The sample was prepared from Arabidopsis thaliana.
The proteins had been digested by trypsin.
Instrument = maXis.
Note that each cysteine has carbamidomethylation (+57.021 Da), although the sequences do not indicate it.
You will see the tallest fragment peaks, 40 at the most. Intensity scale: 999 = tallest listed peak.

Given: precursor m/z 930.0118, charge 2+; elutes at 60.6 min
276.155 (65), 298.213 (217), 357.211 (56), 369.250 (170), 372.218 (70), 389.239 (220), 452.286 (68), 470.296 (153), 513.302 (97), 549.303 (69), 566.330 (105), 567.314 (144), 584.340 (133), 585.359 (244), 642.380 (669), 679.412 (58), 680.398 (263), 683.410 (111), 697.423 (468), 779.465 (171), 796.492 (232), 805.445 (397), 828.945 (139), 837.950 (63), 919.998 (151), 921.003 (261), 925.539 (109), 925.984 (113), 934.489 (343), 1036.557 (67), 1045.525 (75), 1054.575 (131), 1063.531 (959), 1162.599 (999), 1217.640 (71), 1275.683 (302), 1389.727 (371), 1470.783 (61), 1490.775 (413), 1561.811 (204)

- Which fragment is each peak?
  {"276.16": "y2", "389.24": "y3", "585.36": "y5", "642.38": "y6", "805.45": "y7", "934.49": "y8", "1063.53": "y9", "1162.60": "y10", "1275.68": "y11", "1389.73": "y12", "1490.78": "y13", "1561.81": "y14", "837.95": "y15++", "298.21": "b3", "369.25": "b4", "470.30": "b5", "584.34": "b6", "697.42": "b7", "796.49": "b8", "925.54": "b9", "1054.58": "b10", "1217.64": "b11", "1470.78": "b14", "1045.53": "y9-H2O", "828.95": "y15-H2O++", "452.29": "b5-H2O", "566.33": "b6-H2O", "567.31": "b6-NH3", "679.41": "b7-H2O", "680.40": "b7-NH3", "779.47": "b8-NH3", "921.00": "precursor-H2O++"}

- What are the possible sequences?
  #1 AILATNLVEEYGPVLEK | confident